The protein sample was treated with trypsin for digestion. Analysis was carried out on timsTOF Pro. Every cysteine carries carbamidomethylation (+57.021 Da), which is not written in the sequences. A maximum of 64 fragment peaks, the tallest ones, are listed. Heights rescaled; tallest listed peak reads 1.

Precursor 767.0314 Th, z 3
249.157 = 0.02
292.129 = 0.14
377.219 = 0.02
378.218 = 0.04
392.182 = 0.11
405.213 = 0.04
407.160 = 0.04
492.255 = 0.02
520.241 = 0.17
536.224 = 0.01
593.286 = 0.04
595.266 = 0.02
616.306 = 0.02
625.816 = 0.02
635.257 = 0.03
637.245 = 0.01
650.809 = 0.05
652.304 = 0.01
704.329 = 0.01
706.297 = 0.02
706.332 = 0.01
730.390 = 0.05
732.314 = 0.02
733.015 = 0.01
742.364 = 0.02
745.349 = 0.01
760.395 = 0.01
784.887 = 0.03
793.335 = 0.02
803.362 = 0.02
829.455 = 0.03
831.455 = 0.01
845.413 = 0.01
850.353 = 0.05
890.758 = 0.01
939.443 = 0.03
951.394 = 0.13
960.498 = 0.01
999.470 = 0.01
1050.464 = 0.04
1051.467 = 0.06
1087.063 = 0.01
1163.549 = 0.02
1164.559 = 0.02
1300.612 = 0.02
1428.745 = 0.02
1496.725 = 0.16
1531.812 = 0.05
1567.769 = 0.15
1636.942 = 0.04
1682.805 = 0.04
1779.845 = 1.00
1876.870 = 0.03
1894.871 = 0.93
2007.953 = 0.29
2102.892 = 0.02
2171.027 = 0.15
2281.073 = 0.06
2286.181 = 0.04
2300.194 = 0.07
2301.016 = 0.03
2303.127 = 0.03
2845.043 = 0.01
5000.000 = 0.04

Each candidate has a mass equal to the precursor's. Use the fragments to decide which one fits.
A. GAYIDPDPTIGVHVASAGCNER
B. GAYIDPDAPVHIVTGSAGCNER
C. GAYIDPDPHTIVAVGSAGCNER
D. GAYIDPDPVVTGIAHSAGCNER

Option: B; peptide: GAYIDPDAPVHIVTGSAGCNER. Counting the matched b and y ions gives 13 for A, 22 for B, 14 for C and 13 for D.

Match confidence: 99%
What each peak is: 292.13 b3, 377.22 a4, 392.18 int(YID), 405.21 b4, 520.24 b5, 616.31 b12-H2O^2+, 635.26 y5, 650.81 y12^2+, 704.33 a7, 706.30 y6, 732.31 b7, 793.34 y7, 803.36 b8, 850.35 y8, 951.39 y9, 999.47 b10, 1050.46 y10, 1163.55 y11, 1164.56 y11 M+1, 1300.61 y12, 1496.73 y14, 1567.77 y15, 1682.81 y16, 1779.85 y17, 1876.87 y18-H2O, 1894.87 y18, 2007.95 y19, 2171.03 y20